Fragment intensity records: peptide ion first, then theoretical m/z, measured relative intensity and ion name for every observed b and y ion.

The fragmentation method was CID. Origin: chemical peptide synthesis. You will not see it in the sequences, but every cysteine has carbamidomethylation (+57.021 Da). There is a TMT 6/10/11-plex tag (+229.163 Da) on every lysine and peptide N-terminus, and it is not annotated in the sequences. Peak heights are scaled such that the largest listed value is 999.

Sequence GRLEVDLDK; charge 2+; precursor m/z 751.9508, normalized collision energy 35
343.213 10 b4²⁺
376.276 979 y1
443.293 50 b2
450.261 60 b6²⁺
491.303 50 y2
556.377 10 b3
564.317 150 b8²⁺
604.387 749 y3
608.859 20 y8²⁺
685.419 140 b4
719.414 50 y4
784.488 40 b5
818.482 110 y5
899.515 779 b6
947.525 10 y6
1012.599 40 b7
1060.609 80 y7
1127.626 999 b8

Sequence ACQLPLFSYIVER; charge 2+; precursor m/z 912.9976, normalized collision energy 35
301.207 50 b1
403.230 20 y3
461.238 100 b2
513.785 80 y8²⁺
516.314 30 y4
562.311 20 y9²⁺
589.297 420 b3
679.377 30 y5
702.381 569 b4
766.409 80 y6
799.433 50 b5
1026.562 30 y8
1059.586 110 b7
1123.615 999 y9
1146.618 70 b8
1236.699 220 y10
1309.681 70 b9
1364.757 100 y11
1422.765 90 b10
1521.834 50 b11
1524.788 180 y12
1650.876 130 b12

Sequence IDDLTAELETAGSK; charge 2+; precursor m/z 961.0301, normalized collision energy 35
343.254 70 b1
376.276 90 y1
458.281 350 b2
463.308 70 y2
520.329 270 y3
573.308 999 b3
591.366 180 y4
674.880 20 y11²⁺
686.392 200 b4
692.414 410 y5
787.440 210 b5
821.457 250 y6
858.477 190 b6
934.541 350 y7
987.520 360 b7
1063.583 220 y8
1100.604 230 b8
1134.620 280 y9
1229.646 330 b9
1235.668 290 y10
1330.694 160 b10
1348.752 709 y11
1401.731 80 b11
1458.753 60 b12
1463.779 320 y12
1545.785 50 b13
1578.806 160 y13

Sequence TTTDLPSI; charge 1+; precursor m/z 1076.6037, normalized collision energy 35
331.218 10 b1
432.266 20 b2
533.313 30 b3
648.340 999 b4
761.424 729 b5
858.477 40 b6
945.509 70 b7

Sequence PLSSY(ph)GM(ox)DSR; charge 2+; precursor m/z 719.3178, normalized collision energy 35
262.151 959 y2
327.223 10 b1
377.178 30 y3
412.636 100 y6²⁺
440.307 310 b2
456.152 10 y7²⁺
524.213 10 y4
527.339 120 b3
581.235 50 y5
614.371 60 b4
824.264 40 y6
857.401 50 b5
911.296 100 y7
914.422 50 b6
998.328 240 y8
1061.458 60 b7
1111.413 60 y9
1176.485 999 b8
1263.517 160 b9

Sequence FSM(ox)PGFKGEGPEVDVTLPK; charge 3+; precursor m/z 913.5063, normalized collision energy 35
376.276 111 y1
464.271 111 b2
473.328 999 y2
586.413 111 y3
687.460 222 y4
728.389 333 b9²⁺
756.900 111 b10²⁺
786.529 555 y5
869.947 222 b12²⁺
901.556 111 y6
976.995 777 b14²⁺
1000.624 111 y7
1026.529 222 b15²⁺
1064.606 222 y16²⁺
1077.053 222 b16²⁺
1133.595 333 b17²⁺
1181.640 111 y18²⁺
1283.741 222 y10

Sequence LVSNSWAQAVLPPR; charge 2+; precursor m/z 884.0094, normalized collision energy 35
272.172 30 y2
343.254 529 b1
369.224 599 y3
442.323 390 b2
482.309 240 y4
529.355 170 b3
562.814 10 y10²⁺
581.377 100 y5
619.836 20 y11²⁺
643.398 300 b4
652.414 210 y6
712.886 100 y13²⁺
730.430 300 b5
780.473 200 y7
851.510 729 y8
916.509 240 b6
987.546 280 b7
1037.589 320 y9
1115.605 300 b8
1124.621 370 y10
1186.642 410 b9
1238.664 320 y11
1285.710 659 b10
1325.696 999 y12
1398.794 929 b11
1424.765 759 y13
1495.847 10 b12
1592.900 40 b13

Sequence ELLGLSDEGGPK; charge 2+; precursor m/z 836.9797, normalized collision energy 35
359.213 340 b1
376.276 60 y1
472.297 460 b2
473.328 440 y2
530.350 170 y3
585.381 619 b3
587.371 679 y4
642.402 470 b4
657.877 10 y11²⁺
716.414 999 y5
755.486 529 b5
831.441 60 y6
842.518 70 b6
918.473 529 y7
957.545 929 b7
1031.557 170 y8
1086.588 400 b8
1088.578 769 y9
1143.609 110 b9
1200.631 220 b10
1201.663 500 y10
1297.684 10 b11
1314.747 250 y11

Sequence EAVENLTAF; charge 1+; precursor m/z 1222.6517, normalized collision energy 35
359.213 50 b1
430.250 130 b2
529.318 210 b3
658.361 350 b4
772.404 649 b5
885.488 999 b6
986.536 889 b7
1057.573 829 b8

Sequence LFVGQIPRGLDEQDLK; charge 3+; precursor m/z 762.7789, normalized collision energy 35
343.254 169 b1
376.276 132 y1
488.761 36 y6²⁺
489.360 819 y2
490.323 373 b2
570.858 132 b8²⁺
589.391 156 b3
599.369 24 b9²⁺
604.387 72 y3
646.413 48 b4
655.911 48 b10²⁺
700.391 72 y10²⁺
713.424 999 b11²⁺
732.445 120 y4
774.471 156 b5
777.946 96 b12²⁺
841.975 60 b13²⁺
849.473 361 y13²⁺
861.488 602 y5
887.555 217 b6
899.007 12 y14²⁺
899.488 915 b14²⁺
956.031 60 b15²⁺
972.541 638 y15²⁺
976.515 48 y6
1146.620 72 y8
1399.774 24 y10
1425.842 24 b11
1640.917 24 y12
1797.970 12 b14

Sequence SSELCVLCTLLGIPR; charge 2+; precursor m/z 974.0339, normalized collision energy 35
272.172 30 y2
317.202 100 b1
385.256 40 y3
404.234 150 b2
442.277 240 y4
533.277 759 b3
555.361 160 y5
646.361 410 b4
651.357 10 y11²⁺
668.445 170 y6
769.493 250 y7
806.392 779 b5
815.936 40 y14²⁺
905.460 999 b6
929.524 849 y8
1018.544 609 b7
1042.608 839 y9
1141.676 440 y10
1178.575 200 b8
1279.622 170 b9
1301.707 789 y11
1392.706 180 b10
1414.791 629 y12
1505.791 230 b11
1543.833 150 y13
1562.812 260 b12
1630.865 250 y14
1675.896 200 b13
1772.949 50 b14

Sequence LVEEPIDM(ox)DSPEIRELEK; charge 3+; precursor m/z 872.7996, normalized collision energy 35
343.254 53 b1
376.276 53 y1
442.323 26 b2
508.819 158 y6²⁺
571.365 53 b3
618.402 26 y3
621.866 26 y8²⁺
665.382 999 y9²⁺
700.408 105 b4
796.414 210 y11²⁺
797.461 26 b5
910.545 26 b6
958.995 53 y14²⁺
1023.517 26 y15²⁺
1025.572 158 b7
1056.540 26 b16²⁺
1088.038 26 y16²⁺
1137.572 26 y17²⁺
1287.634 131 b9